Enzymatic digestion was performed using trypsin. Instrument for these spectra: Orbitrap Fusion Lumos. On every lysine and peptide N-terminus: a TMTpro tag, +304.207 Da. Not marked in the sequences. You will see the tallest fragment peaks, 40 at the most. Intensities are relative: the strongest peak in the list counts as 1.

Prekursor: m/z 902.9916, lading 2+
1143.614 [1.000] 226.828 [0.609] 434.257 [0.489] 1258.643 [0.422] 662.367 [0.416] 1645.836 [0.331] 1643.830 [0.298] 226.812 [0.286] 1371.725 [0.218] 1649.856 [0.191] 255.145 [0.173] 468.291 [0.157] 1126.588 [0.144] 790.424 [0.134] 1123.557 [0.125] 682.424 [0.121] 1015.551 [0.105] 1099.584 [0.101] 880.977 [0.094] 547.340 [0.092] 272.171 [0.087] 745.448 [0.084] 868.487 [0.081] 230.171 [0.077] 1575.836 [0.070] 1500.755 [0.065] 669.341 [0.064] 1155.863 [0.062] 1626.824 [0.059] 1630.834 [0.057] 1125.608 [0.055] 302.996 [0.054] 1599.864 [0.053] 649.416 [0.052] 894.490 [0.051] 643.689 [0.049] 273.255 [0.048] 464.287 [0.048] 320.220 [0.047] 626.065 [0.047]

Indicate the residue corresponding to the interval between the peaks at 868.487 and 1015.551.
Peak-to-peak difference 147.064; matches phenylalanine (F), residue mass 147.068.

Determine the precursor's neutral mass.
In daltons, 1803.969, from (m/z − 1.00728) × 2.

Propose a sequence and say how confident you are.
{"EIN(+0.98)QFGEITPVPR": "99%"}

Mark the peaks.
  255.15 y2-NH3
  272.17 y2
  434.26 b1
  468.29 y4
  547.34 b2
  662.37 b3
  682.42 y6
  790.42 b4
  868.49 y8
  1015.55 y9
  1123.56 b7
  1125.61 y10-H2O
  1126.59 y10-NH3
  1143.61 y10
  1258.64 y11
  1371.73 y12

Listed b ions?
b1, b2, b3, b4 and b7.

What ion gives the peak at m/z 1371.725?
The peak at m/z 1371.725 comes from y12, that is, the last 12 residues (INQFGEITPVPR), charge 1+.